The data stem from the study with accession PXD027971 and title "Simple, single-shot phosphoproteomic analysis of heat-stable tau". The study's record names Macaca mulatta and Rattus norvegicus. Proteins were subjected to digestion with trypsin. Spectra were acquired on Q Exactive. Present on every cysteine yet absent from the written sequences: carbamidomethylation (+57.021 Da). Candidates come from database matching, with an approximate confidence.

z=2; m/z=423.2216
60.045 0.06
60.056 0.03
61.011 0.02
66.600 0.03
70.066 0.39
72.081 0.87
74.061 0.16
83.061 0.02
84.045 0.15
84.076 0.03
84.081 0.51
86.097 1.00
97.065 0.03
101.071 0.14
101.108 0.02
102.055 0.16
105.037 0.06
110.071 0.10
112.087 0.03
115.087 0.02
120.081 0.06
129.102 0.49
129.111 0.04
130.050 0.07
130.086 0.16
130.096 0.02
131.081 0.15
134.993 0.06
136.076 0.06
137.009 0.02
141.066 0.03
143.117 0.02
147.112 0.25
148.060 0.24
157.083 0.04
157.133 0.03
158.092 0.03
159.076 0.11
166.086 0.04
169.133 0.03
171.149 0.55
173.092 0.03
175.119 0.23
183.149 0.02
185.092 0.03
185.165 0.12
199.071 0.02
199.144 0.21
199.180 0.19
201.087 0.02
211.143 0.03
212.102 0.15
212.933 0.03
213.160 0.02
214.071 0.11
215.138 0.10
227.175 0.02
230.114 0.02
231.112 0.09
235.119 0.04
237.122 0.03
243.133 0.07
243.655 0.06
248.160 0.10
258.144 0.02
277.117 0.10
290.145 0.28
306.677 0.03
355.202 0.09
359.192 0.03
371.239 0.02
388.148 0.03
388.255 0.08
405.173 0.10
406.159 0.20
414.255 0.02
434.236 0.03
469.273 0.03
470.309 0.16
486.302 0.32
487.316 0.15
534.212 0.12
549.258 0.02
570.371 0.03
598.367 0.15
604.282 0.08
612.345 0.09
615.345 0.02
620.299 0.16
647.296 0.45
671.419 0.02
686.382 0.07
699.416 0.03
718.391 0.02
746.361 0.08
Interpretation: VVIEDDR
Match confidence: 99%
Competing matches: n/a
Mods: none
Chemical formula: C35H60N10O14
Calculated mass: 844.4290 Da
Error: -0.5 ppm
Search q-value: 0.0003
Observed mass: 844.429 Da
Order not shown by the fragments: none
Fragment matches:
| m/z | ion |
|---|---|
| 175.119 | y1 |
| 290.145 | y2 |
| 405.173 | y3 |
| 534.212 | y4 |
| 647.296 | y5 |
| 746.361 | y6 |
| 199.144 | b2 |
| 158.092 | y1-NH3 |
| 388.148 | y3-NH3 |
| 171.149 | a2 |
| 72.081 | immonium V |
| 84.045 | immonium E-H2O |
| 86.097 | immonium L/I |
| 102.055 | immonium E |
| 112.087 | immonium R-NH3 |
| 129.111 | immonium R |